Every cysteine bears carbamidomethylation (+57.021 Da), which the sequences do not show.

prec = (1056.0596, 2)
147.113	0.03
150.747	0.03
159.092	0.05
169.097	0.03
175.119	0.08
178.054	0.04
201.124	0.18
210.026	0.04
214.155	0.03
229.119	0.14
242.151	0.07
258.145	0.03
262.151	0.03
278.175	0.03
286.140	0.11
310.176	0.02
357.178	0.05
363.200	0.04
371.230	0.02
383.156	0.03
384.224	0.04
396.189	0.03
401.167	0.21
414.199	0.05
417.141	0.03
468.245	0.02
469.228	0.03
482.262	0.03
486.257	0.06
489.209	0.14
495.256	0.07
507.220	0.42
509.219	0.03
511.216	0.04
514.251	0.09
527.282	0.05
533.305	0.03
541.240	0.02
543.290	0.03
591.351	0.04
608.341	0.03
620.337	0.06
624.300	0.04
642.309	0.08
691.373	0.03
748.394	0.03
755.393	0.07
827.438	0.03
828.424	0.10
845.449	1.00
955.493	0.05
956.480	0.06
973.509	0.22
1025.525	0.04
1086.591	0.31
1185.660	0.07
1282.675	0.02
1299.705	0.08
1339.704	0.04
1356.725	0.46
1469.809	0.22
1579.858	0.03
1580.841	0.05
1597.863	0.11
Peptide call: DIGDIQIGNVLQPGASGLTSR
Estimated probability: 99%
Modified residues: none
Backbone bonds with an ion: 18 of 20
Measured neutral mass: 2110.105 Da
Residues the ladder does not order: D1-I2, G17-L18
Labelled peaks:
845.449: y9
1356.725: y14
1086.591: y11
973.509: y10
1469.809: y15
401.167: b4
201.124: a2
229.119: b2
286.140: b3
1597.863: y16
828.424: y9-17
514.251: b5
175.119: y1
642.309: b6
1299.705: y13
242.151: internal IQ
1185.660: y12
755.393: b7
486.257: a5
620.337: y6
956.480: y10-17
955.493: y10-18
414.199: internal GDIQ
357.178: internal DIQ
1580.841: y16-17
624.300: b6-18
1339.704: y14-17
1025.525: b10
363.200: y3
384.224: internal IGNV
258.145: a3
262.151: y2
827.438: y9-18
533.305: y5
748.394: y8
383.156: b4-18
214.155: internal IQ-28
691.373: y7
1579.858: y16-18
1282.675: y13-17

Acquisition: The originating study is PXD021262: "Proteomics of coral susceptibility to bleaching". Sample conditions: organism: Montipora capitata; material: coral tissue and skeletal matrix. enzyme=trypsin. How were the spectra acquired? On Q Exactive, using HCD.